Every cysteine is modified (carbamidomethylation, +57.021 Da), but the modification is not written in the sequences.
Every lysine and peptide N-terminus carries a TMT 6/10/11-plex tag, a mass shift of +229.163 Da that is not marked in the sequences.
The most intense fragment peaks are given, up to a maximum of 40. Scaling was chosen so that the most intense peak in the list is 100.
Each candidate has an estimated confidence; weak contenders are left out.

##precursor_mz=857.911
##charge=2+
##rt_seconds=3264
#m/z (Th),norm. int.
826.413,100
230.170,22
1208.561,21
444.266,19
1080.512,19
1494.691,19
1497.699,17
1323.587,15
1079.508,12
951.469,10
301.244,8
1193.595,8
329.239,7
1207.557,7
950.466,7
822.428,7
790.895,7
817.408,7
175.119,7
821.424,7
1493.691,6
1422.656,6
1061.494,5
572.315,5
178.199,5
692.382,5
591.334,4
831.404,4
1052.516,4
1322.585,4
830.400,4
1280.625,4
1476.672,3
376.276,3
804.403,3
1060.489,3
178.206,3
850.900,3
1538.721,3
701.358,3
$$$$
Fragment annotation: 175.119 -> y_1, 329.239 -> b_1, 444.266 -> b_2, 591.334 -> b_3, 692.382 -> b_4, 821.424 -> b_5, 950.466 -> b_6, 1079.508 -> b_7, 572.315 -> y_5-CH4SO, 701.358 -> y_6-CH4SO, 830.400 -> y_7-CH4SO, 1060.489 -> y_9-CH4SO, 1207.557 -> y_10-CH4SO, 1322.585 -> y_11-CH4SO, 1061.494 -> b_7-H2O, 301.244 -> a_1, 230.170 -> whole tag, 822.428 -> b_5 isotope
Assignment: VDFTEEEISNM[+15.9949]R
Probability correct: 0.99
Matched intensity: 34%
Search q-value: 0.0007
Protein match: Ras GTPase-activating-like protein IQGAP2 (Iqgap2, Q3UQ44)
Residues: 172-183
Residues the ladder does not order: I8-M11

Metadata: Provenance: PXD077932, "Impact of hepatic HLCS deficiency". Sample: Mus musculus. Sample conditions: run type: fraction series; material: liver; genotype: Hlcs floxed; time: 24 h fasted; tmt mix: eGFP-injected control and iCre-injected Hlcs liver knockout; fraction: 9. Digestion enzyme: trypsin. Peptides were fragmented with HCD and the spectra were recorded on Orbitrap Fusion Lumos.